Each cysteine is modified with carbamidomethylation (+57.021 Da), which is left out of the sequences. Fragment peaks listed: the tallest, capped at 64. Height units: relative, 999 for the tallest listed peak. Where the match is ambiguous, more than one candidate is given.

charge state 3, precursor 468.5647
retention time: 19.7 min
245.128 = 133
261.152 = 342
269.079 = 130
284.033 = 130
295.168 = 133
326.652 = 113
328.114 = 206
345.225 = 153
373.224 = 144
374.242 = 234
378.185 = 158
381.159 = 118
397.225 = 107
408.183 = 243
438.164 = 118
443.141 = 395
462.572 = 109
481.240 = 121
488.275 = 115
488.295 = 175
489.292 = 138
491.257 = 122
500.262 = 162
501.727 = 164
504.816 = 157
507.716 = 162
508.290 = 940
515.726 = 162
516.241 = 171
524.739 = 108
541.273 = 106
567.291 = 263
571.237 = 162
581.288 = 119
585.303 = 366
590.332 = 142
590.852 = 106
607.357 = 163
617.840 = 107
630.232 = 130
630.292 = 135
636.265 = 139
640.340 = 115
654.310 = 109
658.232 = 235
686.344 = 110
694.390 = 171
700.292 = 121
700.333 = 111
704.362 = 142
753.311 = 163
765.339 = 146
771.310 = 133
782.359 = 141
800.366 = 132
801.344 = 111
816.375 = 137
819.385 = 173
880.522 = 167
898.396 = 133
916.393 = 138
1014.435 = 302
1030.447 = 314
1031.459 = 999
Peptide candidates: {"PFKPDDDTNLNK": "very high"}
Modifications: none | Elemental formula: C61H94N16O22 | Monoisotopic mass: 1402.6729 Da | Mass error: -0.4 ppm | Share of listed intensity explained: 49% | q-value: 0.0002 | Measured neutral mass: 1402.672 Da | Order not fixed by the main ion series: P1-F2, P4-D5, N11-K12
Assigned peaks: 261.152 -> y2, 374.242 -> y3, 488.275 -> y4, 295.168 -> y5++, 704.362 -> y6, 819.385 -> y7, 1031.459 -> y9, 516.241 -> y9++, 245.128 -> b2, 373.224 -> b3, 585.303 -> b5, 700.333 -> b6, 408.183 -> b7++, 916.393 -> b8, 1030.447 -> b9, 515.726 -> b9++, 686.344 -> y6-H2O, 1014.435 -> y9-NH3, 507.716 -> y9-NH3++, 567.291 -> b5-H2O, 898.396 -> b8-H2O, 345.225 -> a3, 328.114 -> int. PDD, 443.141 -> int. PDDD, 658.232 -> int. PDDDTN

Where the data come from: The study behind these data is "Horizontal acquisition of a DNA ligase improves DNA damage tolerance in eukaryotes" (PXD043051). Taxon: Adineta vaga. Recorded for this sample: material: whole animal soluble protein extract. Digestion: trypsin. The instrument used was timsTOF Pro.